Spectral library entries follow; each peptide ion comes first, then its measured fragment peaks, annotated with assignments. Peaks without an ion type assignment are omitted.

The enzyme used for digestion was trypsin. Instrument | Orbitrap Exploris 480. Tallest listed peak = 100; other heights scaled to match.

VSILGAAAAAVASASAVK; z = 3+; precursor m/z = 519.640
143.081		4 <internal AA>
143.118		8 <internal LG-CO>
147.113		6 <y1>
159.113		6 <y3²⁺>
171.113		7 <internal LG>
187.108		8 <b2>
200.103		4 <internal GAA>
201.124		2 <internal SI>
214.119		3 <internal AAA>
242.150		6 <internal LGA>
246.182		9 <y2>
271.141		5 <internal GAAA>
282.182		13 <b3-H2O>
300.192		5 <b3>
313.187		4 <internal LGAA>
317.145		5 <internal ASAS>
317.218		5 <y3>
404.250		11 <y4>
475.287		12 <y5>
523.326		3 <b6-H2O>
541.337		3 <b6>
562.319		50 <y6>
594.362		5 <b7-H2O>
612.372		12 <b7>
615.345		6 <y7-H2O>
633.356		100 <y7>
665.398		10 <b8-H2O>
683.408		24 <b8>
732.424		43 <y8>
736.435		9 <b9-H2O>
754.447		22 <b9>
803.462		29 <y9>
825.482		7 <b10>
874.498		18 <y10>
945.539		7 <y11>
1016.572		4 <y12>
1144.637		4 <y14>
Confidence in the match: near certain